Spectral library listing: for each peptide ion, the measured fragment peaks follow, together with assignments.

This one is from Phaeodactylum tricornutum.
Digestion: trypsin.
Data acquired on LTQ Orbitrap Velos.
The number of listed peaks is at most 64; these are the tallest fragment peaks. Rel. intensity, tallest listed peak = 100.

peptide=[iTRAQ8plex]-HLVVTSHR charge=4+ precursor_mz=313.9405
m/z: 110.07 abundance: 100 assignment: H immonium
m/z: 153.11 abundance: 84
m/z: 278.18 abundance: 59 assignment: b2(2+)
m/z: 500.26 abundance: 58 assignment: y4
m/z: 599.33 abundance: 55 assignment: y5
m/z: 327.71 abundance: 50 assignment: b3(2+)
m/z: 221.64 abundance: 48 assignment: b1(2+)
m/z: 399.21 abundance: 43 assignment: y3
m/z: 442.27 abundance: 37 assignment: b1
m/z: 185.16 abundance: 30 assignment: LV-CO internal
m/z: 312.18 abundance: 30 assignment: y2
m/z: 175.12 abundance: 30 assignment: y1
m/z: 698.40 abundance: 25 assignment: y6
m/z: 171.15 abundance: 16 assignment: VV-CO internal
m/z: 213.16 abundance: 16 assignment: LV internal
m/z: 156.59 abundance: 12 assignment: y2(2+)
m/z: 158.08 abundance: 12
m/z: 223.15 abundance: 12
m/z: 251.15 abundance: 12
m/z: 207.64 abundance: 11
m/z: 377.25 abundance: 11 assignment: b4(2+)
m/z: 555.35 abundance: 9 assignment: b2
m/z: 309.44 abundance: 8 assignment: precursor-H2O(4+)
m/z: 300.17 abundance: 8 assignment: y5(2+)
m/z: 381.20 abundance: 8 assignment: y3-H2O
m/z: 305.21 abundance: 8
m/z: 474.77 abundance: 7
m/z: 297.16 abundance: 7
m/z: 482.25 abundance: 7 assignment: y4-H2O
m/z: 162.10 abundance: 7
m/z: 264.18 abundance: 7
m/z: 147.11 abundance: 7
m/z: 414.27 abundance: 6 assignment: a1
m/z: 811.48 abundance: 6 assignment: y7
m/z: 349.70 abundance: 6 assignment: y6(2+)
m/z: 199.14 abundance: 6 assignment: VV internal
m/z: 309.69 abundance: 6 assignment: precursor-NH3(4+)
m/z: 160.09 abundance: 6
m/z: 141.09 abundance: 6
m/z: 200.11 abundance: 6 assignment: y3(2+)
m/z: 581.32 abundance: 6 assignment: y5-H2O
m/z: 159.10 abundance: 5
m/z: 269.17 abundance: 5
m/z: 157.10 abundance: 5
m/z: 418.77 abundance: 5 assignment: b5-H2O(2+)
m/z: 250.63 abundance: 5 assignment: y4(2+)
m/z: 268.17 abundance: 4
m/z: 161.11 abundance: 4
m/z: 143.10 abundance: 4
m/z: 295.15 abundance: 4 assignment: y2-NH3
m/z: 145.11 abundance: 4
m/z: 190.15 abundance: 4
m/z: 363.25 abundance: 4
m/z: 304.93 abundance: 4
m/z: 201.18 abundance: 4
m/z: 456.23 abundance: 4
m/z: 203.18 abundance: 3
m/z: 225.10 abundance: 3 assignment: SH internal
m/z: 654.42 abundance: 3 assignment: b3
m/z: 209.48 abundance: 3
m/z: 483.23 abundance: 3 assignment: y4-NH3
m/z: 299.86 abundance: 3
m/z: 582.30 abundance: 3 assignment: y5-NH3
m/z: 152.61 abundance: 3
Estimated confidence: very high, 99%